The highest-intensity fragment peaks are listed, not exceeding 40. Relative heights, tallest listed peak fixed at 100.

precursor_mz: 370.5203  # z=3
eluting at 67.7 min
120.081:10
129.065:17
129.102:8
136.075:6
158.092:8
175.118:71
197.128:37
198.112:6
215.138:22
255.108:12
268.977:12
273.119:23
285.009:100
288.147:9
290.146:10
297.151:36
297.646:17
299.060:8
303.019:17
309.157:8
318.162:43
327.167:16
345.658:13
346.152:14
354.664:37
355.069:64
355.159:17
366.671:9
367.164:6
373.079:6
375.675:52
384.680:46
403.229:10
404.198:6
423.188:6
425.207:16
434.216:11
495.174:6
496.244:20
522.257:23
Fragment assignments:
mz,ion
175.118,y1 +R
290.146,y2 +D
403.229,y3 +L
384.680,y6(2+) +D(ca)LV
434.216,y7(2+) +V
495.174,b4
158.092,y1-NH3
273.119,y2-NH3
375.675,y6-H2O(2+)
425.207,y7-H2O(2+)
215.138,a2
First choice: EIVDLVLDR + a calcium ion in place of two protons (+37.947 Da) (site open)
Match confidence: good
Runners-up: none found
Source protein: Tubulin alpha-3 chain (Tuba3a, P05214) | Position in protein: 113-121 | Species: Mus musculus | Measured neutral mass: 1108.539 Da

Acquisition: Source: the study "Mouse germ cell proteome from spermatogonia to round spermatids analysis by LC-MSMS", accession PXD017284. The sample was sourced from Mus musculus. Sample conditions: material: male germ cells; fraction: fraction 1. The peptides come from proteins digested with trypsin. Spectra from Q Exactive HF, fragmentation method HCD.